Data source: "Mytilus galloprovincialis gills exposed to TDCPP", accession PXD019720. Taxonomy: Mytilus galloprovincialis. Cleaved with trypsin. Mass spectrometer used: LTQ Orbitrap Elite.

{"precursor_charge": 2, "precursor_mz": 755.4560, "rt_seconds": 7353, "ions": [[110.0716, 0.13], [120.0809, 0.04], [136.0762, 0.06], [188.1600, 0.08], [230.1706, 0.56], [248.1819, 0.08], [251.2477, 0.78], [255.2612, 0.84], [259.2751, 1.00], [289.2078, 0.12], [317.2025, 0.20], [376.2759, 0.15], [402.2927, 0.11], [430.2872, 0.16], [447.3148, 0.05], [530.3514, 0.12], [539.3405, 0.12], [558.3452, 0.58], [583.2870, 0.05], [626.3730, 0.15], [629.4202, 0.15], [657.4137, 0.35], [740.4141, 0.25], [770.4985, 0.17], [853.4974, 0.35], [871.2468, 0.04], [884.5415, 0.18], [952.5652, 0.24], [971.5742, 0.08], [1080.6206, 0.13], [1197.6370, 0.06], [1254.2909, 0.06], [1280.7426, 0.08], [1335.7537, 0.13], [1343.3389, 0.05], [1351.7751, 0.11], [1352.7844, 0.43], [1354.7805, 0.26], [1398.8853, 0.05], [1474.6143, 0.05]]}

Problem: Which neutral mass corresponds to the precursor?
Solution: That works out to 1508.897 Da: (m/z − 1.00728) × 2.

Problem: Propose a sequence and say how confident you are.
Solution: (+229.16)-SLQVLNSYK(+229.16) [99%]

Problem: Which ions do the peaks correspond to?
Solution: y1+ = 376.2759, y2+ = 539.3405, y3+ = 626.3730, y4+ = 740.4141, y5+ = 853.4974, y6+ = 952.5652, y7+ = 1080.6206, b1+ = 317.2025, b2+ = 430.2872, b3+ = 558.3452, b4+ = 657.4137, b5+ = 770.4985, b6+ = 884.5415, b7+ = 971.5742, a1+ = 289.2078, a2+ = 402.2927, a3+ = 530.3514, a4+ = 629.4202, imm Y = 136.0762, whole tag = 230.1706